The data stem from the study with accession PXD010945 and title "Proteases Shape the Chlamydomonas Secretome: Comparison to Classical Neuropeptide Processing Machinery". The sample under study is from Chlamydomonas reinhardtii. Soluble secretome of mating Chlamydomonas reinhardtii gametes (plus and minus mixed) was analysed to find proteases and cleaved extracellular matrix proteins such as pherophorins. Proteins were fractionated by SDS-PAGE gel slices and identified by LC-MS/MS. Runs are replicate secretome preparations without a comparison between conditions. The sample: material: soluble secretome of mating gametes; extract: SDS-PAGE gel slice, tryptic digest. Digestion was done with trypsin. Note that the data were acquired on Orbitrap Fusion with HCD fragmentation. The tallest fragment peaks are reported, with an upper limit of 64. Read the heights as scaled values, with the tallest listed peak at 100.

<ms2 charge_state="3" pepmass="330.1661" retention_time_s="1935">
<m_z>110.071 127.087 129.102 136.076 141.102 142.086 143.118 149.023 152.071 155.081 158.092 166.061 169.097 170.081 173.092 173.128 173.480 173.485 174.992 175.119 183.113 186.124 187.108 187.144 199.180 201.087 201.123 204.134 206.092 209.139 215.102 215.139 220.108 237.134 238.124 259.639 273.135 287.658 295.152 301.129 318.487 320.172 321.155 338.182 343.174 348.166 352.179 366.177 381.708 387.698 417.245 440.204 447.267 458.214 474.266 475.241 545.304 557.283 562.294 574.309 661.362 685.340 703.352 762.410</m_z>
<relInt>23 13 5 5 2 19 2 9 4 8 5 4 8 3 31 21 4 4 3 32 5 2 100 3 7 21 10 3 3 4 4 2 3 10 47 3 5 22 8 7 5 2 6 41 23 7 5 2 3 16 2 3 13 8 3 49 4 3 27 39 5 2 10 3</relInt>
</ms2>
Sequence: DVAEVHYR, 0.99
PTMs: none
Theoretical neutral mass: 987.4774 Da
Error: -0.9 ppm
Bonds covered: 6 of 7
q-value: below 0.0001
Measured neutral mass: 987.476 Da
Stretches of unproven order: D1-V2
Interpreted peaks: {"y1 +R": 175.119, "y2 +Y": 338.182, "y3 +H": 475.241, "y3++": 238.124, "y4 +V": 574.309, "y4++": 287.658, "y5 +E": 703.352, "y5++": 352.179, "y6++ +A": 387.698, "b2 +DV": 215.102, "y1-NH3": 158.092, "y2-H2O": 320.172, "y2-NH3": 321.155, "y3-NH3": 458.214, "y4-NH3": 557.283, "y5-H2O": 685.340, "y5-H2O++": 343.174, "a2": 187.108, "internal AE-CO": 173.092, "internal AE": 201.087, "internal VH-CO": 209.139, "internal VH": 237.134, "internal HY-CO": 273.135, "internal HY": 301.129, "internal EVH-H2O": 348.166, "internal EVH": 366.177, "imm H": 110.071, "imm Y": 136.076}